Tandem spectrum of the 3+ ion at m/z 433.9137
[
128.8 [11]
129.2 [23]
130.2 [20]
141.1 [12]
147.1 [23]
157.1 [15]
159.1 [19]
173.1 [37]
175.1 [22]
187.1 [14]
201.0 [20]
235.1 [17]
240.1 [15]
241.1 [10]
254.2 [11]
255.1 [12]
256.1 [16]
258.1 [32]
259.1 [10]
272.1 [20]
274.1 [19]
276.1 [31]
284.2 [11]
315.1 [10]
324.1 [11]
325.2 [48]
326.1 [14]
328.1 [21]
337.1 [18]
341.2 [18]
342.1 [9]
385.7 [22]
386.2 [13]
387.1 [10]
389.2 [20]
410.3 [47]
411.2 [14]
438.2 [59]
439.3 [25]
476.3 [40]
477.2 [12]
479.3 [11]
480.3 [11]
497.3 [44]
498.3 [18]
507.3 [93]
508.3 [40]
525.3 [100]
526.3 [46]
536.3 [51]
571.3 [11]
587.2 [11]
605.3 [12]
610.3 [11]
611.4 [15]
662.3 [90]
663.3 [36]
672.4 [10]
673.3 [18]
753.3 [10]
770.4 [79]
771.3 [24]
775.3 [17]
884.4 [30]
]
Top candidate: RPALSLGESLEK, 0.99
Error: -0.1 ppm | Taxon: Trichodesmium erythraeum | Observed mass: 1298.719 Da | Order not shown by the fragments: R1-P2
Marked peaks:
129.2,a1 or y1-H2O
147.1,y1
254.2,b2
276.1,y2
325.2,b3
389.2,y3
438.2,b4
476.3,y4
477.2,y4+i
507.3,b5-H2O
508.3,b5-H2O+i
525.3,b5
526.3,b5+i
605.3,y5
662.3,y6
663.3,y6+i
775.3,y7

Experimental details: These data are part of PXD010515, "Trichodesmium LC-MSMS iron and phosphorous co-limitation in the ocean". The origin of the sample is Trichodesmium erythraeum IMS101. For digestion, trypsin was used. Instrument | Orbitrap Fusion. Fragment tolerance: 0.5 m/z.